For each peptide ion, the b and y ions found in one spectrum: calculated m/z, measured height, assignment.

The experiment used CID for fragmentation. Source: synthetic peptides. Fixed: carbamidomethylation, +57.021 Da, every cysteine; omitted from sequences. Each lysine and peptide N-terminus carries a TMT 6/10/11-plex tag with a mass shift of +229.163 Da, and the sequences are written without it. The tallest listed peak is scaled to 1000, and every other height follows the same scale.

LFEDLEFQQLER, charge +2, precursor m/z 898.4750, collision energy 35
> 343.254;190 = b1+
> 417.246;20 = y3+
> 490.323;130 = b2+
> 545.304;40 = y4+
> 619.365;190 = b3+
> 673.363;50 = y5+
> 734.392;1000 = b4+
> 820.431;400 = y6+
> 847.476;190 = b5+
> 949.474;140 = y7+
> 976.519;520 = b6+
> 1062.558;930 = y8+
> 1123.587;150 = b7+
> 1177.585;250 = y9+
> 1251.646;120 = b8+
> 1306.627;150 = y10+
> 1379.704;80 = b9+
> 1453.696;330 = y11+
> 1492.788;40 = b10+
> 1621.831;130 = b11+

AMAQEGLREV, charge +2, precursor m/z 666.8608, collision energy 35
> 287.171;60 = y5++
> 301.207;270 = b1+
> 403.230;50 = y3+
> 415.722;10 = y7++
> 432.248;260 = b2+
> 503.285;280 = b3+
> 516.314;40 = y4+
> 543.800;630 = b8++
> 573.336;940 = y5+
> 608.321;380 = b9++
> 631.344;430 = b4+
> 702.378;100 = y6+
> 760.386;1000 = b5+
> 817.408;400 = b6+
> 830.437;120 = y7+
> 901.474;320 = y8+
> 930.492;300 = b7+
> 1032.514;380 = y9+
> 1086.593;10 = b8+

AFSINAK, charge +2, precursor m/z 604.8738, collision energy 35
> 301.207;670 = b1+
> 376.276;570 = y1+
> 447.313;470 = y2+
> 448.276;720 = b2+
> 454.774;30 = y6++
> 535.308;620 = b3+
> 561.356;980 = y3+
> 648.392;370 = b4+
> 674.440;510 = y4+
> 761.472;950 = y5+
> 762.435;840 = b5+
> 833.472;340 = b6+
> 908.540;1000 = y6+

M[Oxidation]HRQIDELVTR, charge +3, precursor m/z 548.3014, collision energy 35
> 513.771;750 = b6++
> 514.265;500 = b2+
> 578.293;250 = b7++
> 617.362;1000 = y5+
> 634.835;250 = b8++
> 684.369;250 = b9++

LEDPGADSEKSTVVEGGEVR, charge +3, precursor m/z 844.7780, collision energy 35
> 274.187;30 = y2+
> 343.254;20 = b1+
> 472.297;50 = b2+
> 473.254;10 = y9++
> 517.273;60 = y5+
> 587.324;500 = b3+
> 646.315;10 = y6+
> 695.399;50 = y11++
> 745.384;20 = y7+
> 750.901;30 = b10++
> 794.417;40 = b11++
> 803.436;390 = y13++
> 812.435;30 = b6+
> 860.949;20 = y14++
> 894.475;40 = b13++
> 896.468;10 = y15++
> 924.979;10 = y16++
> 927.462;100 = b7+
> 944.009;40 = b14++
> 945.500;20 = y9+
> 973.505;1000 = y17++
> 1008.531;80 = b15++
> 1031.019;30 = y18++
> 1032.532;30 = y10+
> 1065.552;20 = b17++
> 1095.540;20 = y19++
> 1130.073;130 = b18++
> 1143.537;20 = b9+
> 1179.607;30 = b19++

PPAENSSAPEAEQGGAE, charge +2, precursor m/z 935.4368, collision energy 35
> 333.140;10 = y4+
> 461.199;40 = y5+
> 495.313;20 = b3+
> 590.242;30 = y6+
> 624.355;30 = b4+
> 661.279;30 = y7+
> 738.398;40 = b5+
> 825.430;40 = b6+
> 887.374;780 = y9+
> 912.462;100 = b7+
> 958.411;70 = y10+
> 983.500;1000 = b8+
> 1045.443;20 = y11+
> 1132.475;20 = y12+
> 1209.595;80 = b10+
> 1246.518;10 = y13+
> 1280.632;70 = b11+
> 1375.561;10 = y14+
> 1409.675;90 = b12+
> 1537.733;40 = b13+

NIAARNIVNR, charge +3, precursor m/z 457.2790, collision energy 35
> 175.119;120 = y1+
> 289.162;50 = y2+
> 344.213;200 = b1+
> 378.240;280 = b5++
> 386.233;60 = y6++
> 388.230;240 = y3+
> 421.751;70 = y7++
> 435.261;250 = b6++
> 491.803;320 = b7++
> 501.314;120 = y4+
> 513.812;80 = y9++
> 528.334;240 = b3+
> 541.338;430 = b8++
> 598.359;1000 = b9++
> 599.371;350 = b4+
> 615.357;240 = y5+
> 755.473;20 = b5+